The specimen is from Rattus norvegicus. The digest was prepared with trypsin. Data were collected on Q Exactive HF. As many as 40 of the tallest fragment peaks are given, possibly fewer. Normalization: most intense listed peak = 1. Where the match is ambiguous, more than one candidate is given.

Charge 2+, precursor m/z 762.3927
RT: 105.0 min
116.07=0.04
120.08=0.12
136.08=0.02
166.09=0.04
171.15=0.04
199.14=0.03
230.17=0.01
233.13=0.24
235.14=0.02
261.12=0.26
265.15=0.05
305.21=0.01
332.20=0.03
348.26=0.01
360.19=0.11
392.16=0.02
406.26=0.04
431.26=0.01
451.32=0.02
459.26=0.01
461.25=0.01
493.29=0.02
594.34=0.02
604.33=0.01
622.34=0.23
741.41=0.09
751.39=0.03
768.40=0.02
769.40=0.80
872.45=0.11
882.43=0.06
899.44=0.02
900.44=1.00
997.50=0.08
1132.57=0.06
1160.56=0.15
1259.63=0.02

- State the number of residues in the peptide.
  10 residues in total.

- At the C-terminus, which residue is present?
  That is phenylalanine (F).

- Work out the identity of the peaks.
  y1 at 166.09; y2 at 265.15; b1 at 406.26; b2 at 493.29; b3 at 622.34; b4 at 769.40; b5 at 900.44; b6 at 997.50; b7 at 1160.56; b8 at 1259.63; b3-H2O at 604.33; b4-H2O at 751.39; b5-H2O at 882.43; a3 at 594.34; a4 at 741.41; a5 at 872.45; a7 at 1132.57; internal-VV-CO at 171.15; internal-VV at 199.14; internal-PY-CO at 233.13; internal-PY at 261.12; internal-PYV at 360.19; internal-MPY at 392.16; internal-PYVV at 459.26; immonium F at 120.08; immonium Y at 136.08; whole tag at 305.21

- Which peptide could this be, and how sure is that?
  [TMTpro]-TSEFMPYVVF
Estimated confidence: 99%
Runners-up: n/a

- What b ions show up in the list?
  b1, b2, b3, b4, b5, b6, b7 and b8.

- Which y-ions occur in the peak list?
  y1 and y2.